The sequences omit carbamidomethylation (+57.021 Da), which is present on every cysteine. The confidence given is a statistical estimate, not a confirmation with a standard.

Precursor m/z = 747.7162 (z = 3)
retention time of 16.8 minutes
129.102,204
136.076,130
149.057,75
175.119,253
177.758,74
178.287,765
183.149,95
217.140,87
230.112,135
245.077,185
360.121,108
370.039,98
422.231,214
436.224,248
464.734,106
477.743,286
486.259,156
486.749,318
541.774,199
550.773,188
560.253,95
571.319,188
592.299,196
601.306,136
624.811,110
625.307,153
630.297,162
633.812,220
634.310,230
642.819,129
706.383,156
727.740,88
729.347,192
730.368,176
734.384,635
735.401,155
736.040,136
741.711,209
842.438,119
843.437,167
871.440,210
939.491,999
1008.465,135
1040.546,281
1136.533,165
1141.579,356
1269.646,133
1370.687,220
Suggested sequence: TRLEAYHTQTTPLVEYYR (99%)
Calculated monoisotopic mass: 2240.1226 Da | Share of listed intensity explained: 60% | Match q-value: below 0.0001 | Protein: Adenylate kinase 2, mitochondrial (Ak2, Q9WTP6) | Residues: 185-202 | Neutral mass: 2240.127 Da
Fragment annotation: imm(Y) 136.076, y1 175.119, int TQ 230.112, b7^2 436.224, b8-H2O^2 477.743, b8^2 486.749, b9-H2O^2 541.774, b9^2 550.773, b5 571.319, b10-H2O^2 592.299, b10^2 601.306, y4 630.297, b11-H2O^2 642.819, a6 706.383, y5 729.347, b6 734.384, prec-H2O^3 741.711, y6 842.438, b7 871.440, y7 939.491, y8 1040.546, y9 1141.579, y10 1269.646, y11 1370.687

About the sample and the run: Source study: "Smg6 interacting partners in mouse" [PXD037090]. organism=Mus musculus. The sample: material: chromatoid body from testis; genotype: Smg6 germ-cell conditional knockout (Ngn3-Cre); extract: DDX4 immunoprecipitation (chromatoid body isolation). The enzyme used for digestion was trypsin. Acquisition: HCD on LTQ Orbitrap Elite.